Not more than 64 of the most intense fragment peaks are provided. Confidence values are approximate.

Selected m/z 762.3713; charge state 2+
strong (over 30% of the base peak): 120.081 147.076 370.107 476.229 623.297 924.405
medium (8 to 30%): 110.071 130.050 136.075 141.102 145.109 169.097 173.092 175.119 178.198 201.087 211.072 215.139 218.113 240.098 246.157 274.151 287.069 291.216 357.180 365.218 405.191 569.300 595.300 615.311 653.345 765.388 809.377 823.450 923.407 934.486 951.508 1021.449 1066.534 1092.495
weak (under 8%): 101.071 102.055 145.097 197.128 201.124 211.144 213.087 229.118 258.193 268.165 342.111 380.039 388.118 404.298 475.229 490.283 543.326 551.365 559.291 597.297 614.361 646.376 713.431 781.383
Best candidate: (+144.10)-EMAFWDPAITAQ
Est. probability: 0.99
Runners-up: nothing close
Modifications: an iTRAQ 4-plex tag on the N-terminus; Calculated monoisotopic mass: 1522.7248 Da; Error: +2.1 ppm; Protein match: Tektin bundle-interacting protein 1 (Tektip1, A6H6Q4); Residues: 115-126; Protein's organism: Mus musculus; Termini: one end was not made by the enzyme
Peak identities: y1 (147.08), y2 (218.11), b1 (274.15), b2 (405.19), b3 (476.23), b4 (623.30), b5 (809.38), b6 (924.41), b7 (1021.45), b8 (1092.50), y1-NH3 (130.05), y2-NH3 (201.09), a1 (246.16), a4 (595.30), a5 (781.38), int. PA-CO (141.10), int. TA-CO (145.10), int. PA (169.10), int. TA (173.09), int. IT-H2O (197.13), int. DP (213.09), int. IT (215.14), immonium Q (101.07), immonium E (102.06), immonium F (120.08), intact tag (145.11)

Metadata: The sample derives from Mus musculus. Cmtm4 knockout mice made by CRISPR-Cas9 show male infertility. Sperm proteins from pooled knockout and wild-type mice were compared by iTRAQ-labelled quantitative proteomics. Conditions of this sample: material: sperm; itraq mix: Cmtm4 knockout and wild type. The protein sample was treated with trypsin for digestion. Recorded on Q Exactive.